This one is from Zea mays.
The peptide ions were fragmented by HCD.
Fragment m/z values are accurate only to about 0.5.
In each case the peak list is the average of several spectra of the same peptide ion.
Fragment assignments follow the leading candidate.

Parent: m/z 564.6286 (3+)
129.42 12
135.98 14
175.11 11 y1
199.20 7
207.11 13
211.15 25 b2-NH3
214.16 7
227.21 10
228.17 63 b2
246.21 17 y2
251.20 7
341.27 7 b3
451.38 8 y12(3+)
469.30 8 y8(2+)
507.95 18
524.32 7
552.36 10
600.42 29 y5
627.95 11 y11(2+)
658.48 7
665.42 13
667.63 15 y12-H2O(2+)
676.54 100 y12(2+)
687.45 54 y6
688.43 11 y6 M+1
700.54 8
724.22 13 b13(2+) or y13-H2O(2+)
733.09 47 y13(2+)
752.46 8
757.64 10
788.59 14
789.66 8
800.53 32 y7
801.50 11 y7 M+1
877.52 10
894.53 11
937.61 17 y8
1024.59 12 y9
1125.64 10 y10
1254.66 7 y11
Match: VQLPETSHLSPQEAR (prob. 99%)
Modified residues: none | Explained intensity: 72%